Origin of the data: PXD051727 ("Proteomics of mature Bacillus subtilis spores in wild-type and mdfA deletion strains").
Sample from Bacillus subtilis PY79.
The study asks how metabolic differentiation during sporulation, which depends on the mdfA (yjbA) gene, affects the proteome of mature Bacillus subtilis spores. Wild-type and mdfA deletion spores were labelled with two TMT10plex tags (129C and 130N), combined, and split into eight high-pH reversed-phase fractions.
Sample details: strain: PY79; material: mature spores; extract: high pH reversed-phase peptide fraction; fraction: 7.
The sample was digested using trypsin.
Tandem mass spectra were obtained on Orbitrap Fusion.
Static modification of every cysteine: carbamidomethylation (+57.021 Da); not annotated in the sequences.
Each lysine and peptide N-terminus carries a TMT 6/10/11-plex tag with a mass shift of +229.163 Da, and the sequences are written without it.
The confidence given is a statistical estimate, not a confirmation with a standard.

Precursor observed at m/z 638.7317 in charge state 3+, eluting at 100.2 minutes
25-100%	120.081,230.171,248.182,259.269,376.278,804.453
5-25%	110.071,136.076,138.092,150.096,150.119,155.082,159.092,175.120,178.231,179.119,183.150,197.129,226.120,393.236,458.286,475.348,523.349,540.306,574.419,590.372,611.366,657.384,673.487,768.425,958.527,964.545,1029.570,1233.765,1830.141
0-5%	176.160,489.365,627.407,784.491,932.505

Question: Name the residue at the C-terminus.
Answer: Lysine (K)

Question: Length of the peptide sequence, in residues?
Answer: 15 residues.

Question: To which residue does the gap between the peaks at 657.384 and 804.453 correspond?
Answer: The gap amounts to 147.069; the matching residue is phenylalanine (F) at residue mass 147.068.

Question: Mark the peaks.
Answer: 120.081: immonium F, 226.120: int. PGA, 230.171: intact tag, 376.278: y1, 458.286: b2, 475.348: y2, 574.419: y3, 657.384: b5, 673.487: y4, 804.453: b6, 958.527: b8, 1029.570: b9

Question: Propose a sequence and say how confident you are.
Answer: DIAAGFPGAVLVVVK (99%)

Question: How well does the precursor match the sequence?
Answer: That is an error of -1.2 ppm, since the calculated m/z is 638.7325.

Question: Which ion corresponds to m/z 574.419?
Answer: The peak at m/z 574.419 belongs to y3, i.e. the last 3 residues (VVK), charge 1+.

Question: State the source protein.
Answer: N-acetylmuramyl-L-alanine amidase (amiE, O05213), residues 59 to 73.